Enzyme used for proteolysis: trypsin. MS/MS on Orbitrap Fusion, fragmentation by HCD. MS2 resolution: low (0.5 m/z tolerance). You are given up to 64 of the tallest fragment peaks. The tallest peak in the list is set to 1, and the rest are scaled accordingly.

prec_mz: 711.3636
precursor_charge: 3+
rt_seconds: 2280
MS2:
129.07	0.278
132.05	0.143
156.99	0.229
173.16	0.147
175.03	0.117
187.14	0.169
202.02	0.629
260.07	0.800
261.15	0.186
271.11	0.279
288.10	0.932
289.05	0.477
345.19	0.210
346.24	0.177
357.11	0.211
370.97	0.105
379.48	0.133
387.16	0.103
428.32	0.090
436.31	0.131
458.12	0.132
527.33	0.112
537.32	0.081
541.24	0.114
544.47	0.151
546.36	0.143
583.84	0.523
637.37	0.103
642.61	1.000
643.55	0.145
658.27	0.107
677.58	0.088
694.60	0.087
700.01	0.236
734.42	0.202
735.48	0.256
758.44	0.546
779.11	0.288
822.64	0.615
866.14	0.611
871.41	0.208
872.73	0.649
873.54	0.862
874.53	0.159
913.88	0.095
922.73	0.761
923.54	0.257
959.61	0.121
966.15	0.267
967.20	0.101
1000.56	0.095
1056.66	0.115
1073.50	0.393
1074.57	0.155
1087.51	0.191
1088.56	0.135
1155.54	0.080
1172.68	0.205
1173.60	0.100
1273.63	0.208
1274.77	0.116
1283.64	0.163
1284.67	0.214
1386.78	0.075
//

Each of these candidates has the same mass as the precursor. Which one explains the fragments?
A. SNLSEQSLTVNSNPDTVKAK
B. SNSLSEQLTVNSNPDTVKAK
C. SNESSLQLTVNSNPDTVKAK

Candidate B.

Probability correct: 99%
Fragment ions:
- y1-H2O, 129.07
- b2, 202.02
- b3-H2O, 271.11
- y3, 346.24
- y10++, 537.32
- y5, 546.36
- y12++, 637.37
- y7, 758.44
- y15++, 822.64
- y16++, 866.14
- y17++, 922.73
- y9, 959.61
- y18++, 966.15
- y10, 1073.50
- y10 M+1, 1074.57
- b11-H2O or y11-NH3, 1155.54
- y11, 1172.68
- y12, 1273.63
- y12 M+1, 1274.77
- y13, 1386.78